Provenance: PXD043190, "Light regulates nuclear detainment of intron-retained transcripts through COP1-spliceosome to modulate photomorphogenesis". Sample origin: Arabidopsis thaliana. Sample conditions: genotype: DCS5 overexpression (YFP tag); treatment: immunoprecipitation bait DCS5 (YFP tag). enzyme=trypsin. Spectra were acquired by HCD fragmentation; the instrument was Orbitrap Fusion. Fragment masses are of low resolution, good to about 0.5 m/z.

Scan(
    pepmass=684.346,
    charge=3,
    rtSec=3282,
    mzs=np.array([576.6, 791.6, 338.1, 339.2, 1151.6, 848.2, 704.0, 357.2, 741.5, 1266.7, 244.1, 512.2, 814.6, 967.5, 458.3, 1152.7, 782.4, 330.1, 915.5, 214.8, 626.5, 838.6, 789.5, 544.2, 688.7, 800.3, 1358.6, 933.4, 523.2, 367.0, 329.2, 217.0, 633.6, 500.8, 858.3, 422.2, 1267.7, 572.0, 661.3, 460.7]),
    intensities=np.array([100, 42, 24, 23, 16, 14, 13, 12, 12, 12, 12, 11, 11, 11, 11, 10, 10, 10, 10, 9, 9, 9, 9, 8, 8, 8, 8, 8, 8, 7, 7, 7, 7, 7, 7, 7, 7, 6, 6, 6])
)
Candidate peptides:
1. SVGLITDVDPSSGEIKDYR (99%)
Chemical formula: C88H143N23O33; Intensity explained: 55%; Order not shown by the fragments: S1-V2, T6-V8, P10-S11, S12-K16, Y18-R19
Marked peaks: 244.1 (b3+); 329.2 (a4+); 338.1 (y2+); 357.2 (b4+); 576.6 (y10++); 633.6 (y11++); 782.4 (y14-H2O++); 791.6 (y14++); 800.3 (b16++); 933.4 (y17++); 967.5 (y8+); 1151.6 (y10+); 1152.7 (y10+ iso1); 1266.7 (y11+); 1267.7 (y11+ iso1)